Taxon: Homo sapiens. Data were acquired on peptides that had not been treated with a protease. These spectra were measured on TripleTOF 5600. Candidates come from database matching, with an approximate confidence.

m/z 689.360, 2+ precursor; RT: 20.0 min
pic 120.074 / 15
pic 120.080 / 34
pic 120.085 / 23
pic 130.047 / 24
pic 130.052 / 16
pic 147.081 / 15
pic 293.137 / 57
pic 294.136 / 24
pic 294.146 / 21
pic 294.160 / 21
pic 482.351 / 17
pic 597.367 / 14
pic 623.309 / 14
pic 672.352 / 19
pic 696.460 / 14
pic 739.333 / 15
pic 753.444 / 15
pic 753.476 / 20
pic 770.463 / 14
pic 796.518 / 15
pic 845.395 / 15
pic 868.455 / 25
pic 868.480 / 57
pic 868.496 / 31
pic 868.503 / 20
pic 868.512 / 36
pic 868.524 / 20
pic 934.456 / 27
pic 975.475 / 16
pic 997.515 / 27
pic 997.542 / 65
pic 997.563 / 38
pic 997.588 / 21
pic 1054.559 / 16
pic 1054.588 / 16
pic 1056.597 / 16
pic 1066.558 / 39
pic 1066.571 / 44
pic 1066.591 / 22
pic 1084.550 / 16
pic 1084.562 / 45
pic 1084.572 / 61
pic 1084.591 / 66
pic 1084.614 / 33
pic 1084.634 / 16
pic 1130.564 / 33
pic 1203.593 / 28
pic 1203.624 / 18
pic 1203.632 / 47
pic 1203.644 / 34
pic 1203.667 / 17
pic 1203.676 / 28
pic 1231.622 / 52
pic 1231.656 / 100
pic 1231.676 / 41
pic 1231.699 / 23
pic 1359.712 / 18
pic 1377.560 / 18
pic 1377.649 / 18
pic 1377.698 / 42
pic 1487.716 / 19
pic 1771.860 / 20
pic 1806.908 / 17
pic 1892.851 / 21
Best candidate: LVIRDVGDESFQ (99%)
Modifications: none; Chemical formula: C60H96N16O21; Bonds covered: 8 of 11; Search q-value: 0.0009; Species: Homo sapiens; Order not shown by the fragments: L1-R4
Annotation: {"147.081": "y1", "294.146": "y2", "482.351": "b4", "597.367": "b5", "696.460": "b6", "753.476": "b7", "868.496": "b8", "997.542": "b9", "1084.562": "b10", "1231.622": "b11", "130.052": "y1-17", "1066.558": "b10-18", "1203.644": "a11", "1377.698": "prec", "120.080": "immonium F"}